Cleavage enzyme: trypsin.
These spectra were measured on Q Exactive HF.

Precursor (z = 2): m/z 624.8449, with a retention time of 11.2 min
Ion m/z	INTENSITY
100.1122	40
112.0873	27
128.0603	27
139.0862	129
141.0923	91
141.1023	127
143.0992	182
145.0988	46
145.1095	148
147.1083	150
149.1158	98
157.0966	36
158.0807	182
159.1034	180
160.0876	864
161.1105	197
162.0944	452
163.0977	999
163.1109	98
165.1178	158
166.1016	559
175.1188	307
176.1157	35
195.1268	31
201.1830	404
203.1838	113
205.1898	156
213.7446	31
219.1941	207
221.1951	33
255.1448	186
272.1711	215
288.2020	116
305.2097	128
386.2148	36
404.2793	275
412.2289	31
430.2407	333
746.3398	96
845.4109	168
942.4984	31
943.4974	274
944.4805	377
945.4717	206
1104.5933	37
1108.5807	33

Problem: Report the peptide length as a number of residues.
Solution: 9 residues long.

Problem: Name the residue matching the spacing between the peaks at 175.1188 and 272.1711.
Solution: The gap is 97.0523, which matches proline (P), residue mass 97.0528.

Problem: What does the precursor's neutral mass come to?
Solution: 1247.675 Da = 2 × (m/z − 1.00728).

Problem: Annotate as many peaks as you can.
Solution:
175.12	y1 +R
272.17	y2 +P
430.24	y4 +GT
746.34	y7 +SND
845.41	y8 +V
404.28	b1 +[iTRAQ8plex]-V
255.14	y2-NH3
412.23	y4-H2O
112.09	imm R-NH3
305.21	whole tag

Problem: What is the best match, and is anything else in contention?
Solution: [iTRAQ8plex]-VVSNDGTPR
Confidence in the match: 0.99
Alternatives: none